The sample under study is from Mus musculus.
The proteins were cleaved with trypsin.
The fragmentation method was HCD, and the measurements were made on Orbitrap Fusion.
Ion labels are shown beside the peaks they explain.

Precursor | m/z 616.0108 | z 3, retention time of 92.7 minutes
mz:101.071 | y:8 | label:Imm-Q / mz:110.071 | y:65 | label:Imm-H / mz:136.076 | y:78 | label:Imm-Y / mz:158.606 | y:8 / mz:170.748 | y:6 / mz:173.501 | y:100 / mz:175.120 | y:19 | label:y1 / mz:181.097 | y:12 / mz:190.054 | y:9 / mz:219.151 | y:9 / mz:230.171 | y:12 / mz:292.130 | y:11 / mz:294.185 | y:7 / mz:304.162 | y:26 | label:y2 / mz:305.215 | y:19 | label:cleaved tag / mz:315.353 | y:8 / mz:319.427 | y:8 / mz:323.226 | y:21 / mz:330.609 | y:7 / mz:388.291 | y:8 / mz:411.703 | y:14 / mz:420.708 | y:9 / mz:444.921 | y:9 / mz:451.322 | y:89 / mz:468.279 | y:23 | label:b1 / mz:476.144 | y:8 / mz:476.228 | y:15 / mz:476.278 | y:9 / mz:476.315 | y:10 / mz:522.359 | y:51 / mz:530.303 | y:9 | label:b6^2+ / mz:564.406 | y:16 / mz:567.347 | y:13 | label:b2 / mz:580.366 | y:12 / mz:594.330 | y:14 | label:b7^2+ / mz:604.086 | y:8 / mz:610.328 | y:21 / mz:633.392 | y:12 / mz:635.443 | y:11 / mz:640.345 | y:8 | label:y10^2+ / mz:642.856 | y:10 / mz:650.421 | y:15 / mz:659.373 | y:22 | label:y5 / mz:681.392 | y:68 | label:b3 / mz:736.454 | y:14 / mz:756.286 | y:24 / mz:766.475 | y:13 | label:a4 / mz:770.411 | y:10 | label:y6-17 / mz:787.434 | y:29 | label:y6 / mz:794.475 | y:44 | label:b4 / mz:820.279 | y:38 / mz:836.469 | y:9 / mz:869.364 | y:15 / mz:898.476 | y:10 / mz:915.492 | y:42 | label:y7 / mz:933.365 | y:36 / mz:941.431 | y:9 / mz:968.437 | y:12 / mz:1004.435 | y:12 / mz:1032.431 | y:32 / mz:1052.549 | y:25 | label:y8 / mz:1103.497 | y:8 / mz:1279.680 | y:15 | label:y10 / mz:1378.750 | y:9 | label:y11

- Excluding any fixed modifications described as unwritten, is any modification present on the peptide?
  Yes, it is modified: a TMTpro tag on the N-terminus.

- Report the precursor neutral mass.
  1845.011 Da [(m/z − 1.00728) × 3].

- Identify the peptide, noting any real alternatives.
  [TMTpro]-YVNIHQQLLEER
Estimated probability: 99%

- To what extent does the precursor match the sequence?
  From the calculated m/z, 616.0096, an error of +2.0 ppm follows.

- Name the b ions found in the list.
  b1, b2, b3, b4, b6 and b7.

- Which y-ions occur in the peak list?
  y1, y2, y5, y6, y7, y8, y10 and y11.

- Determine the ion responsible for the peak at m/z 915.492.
  m/z 915.492 is assigned as y7, that is, the last 7 residues (QQLLEER), charge 1+.